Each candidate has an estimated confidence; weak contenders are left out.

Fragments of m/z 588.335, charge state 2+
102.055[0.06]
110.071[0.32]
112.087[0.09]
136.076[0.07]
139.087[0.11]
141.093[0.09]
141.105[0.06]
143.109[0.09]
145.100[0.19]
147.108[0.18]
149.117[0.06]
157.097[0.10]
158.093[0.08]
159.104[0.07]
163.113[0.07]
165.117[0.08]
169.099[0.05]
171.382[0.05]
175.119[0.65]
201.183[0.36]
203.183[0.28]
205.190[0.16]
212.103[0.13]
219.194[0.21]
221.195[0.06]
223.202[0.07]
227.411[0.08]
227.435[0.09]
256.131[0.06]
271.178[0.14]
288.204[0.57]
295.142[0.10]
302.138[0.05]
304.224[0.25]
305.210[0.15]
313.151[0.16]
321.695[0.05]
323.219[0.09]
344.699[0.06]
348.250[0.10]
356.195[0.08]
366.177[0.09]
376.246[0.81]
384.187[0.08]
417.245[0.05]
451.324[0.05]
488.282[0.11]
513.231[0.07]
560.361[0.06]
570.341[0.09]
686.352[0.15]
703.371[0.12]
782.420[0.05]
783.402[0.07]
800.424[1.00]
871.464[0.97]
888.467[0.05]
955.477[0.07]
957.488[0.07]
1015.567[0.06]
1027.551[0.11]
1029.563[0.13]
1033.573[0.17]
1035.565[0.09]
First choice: [+304.2054]-APNTAELR
Confidence in the match: firm
Calculated mass: 1174.6613 Da
Bonds covered: 6 of 7
Order not fixed by the main ion series: N3-T4
Peak identities: imm E 102.055; imm R-17 112.087; y1-17 158.093; y1 175.119; internal PN 212.103; y2-17 271.178; y2 288.204; internal PNT-18 295.142; tag ion 305.210; internal PNT 313.151; a1 348.250; b1 376.246; internal PNTA 384.187; y3 417.245; y4 488.282; internal PNTAE 513.231; y6-17 686.352; y6 703.371; y7-18 782.420; y7-17 783.402; y7 800.424; b6 888.467

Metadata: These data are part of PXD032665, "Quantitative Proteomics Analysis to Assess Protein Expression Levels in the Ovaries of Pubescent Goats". The sample was taken from Capra hircus. Proteins were cut into peptides with trypsin. The spectra were recorded on Q Exactive HF.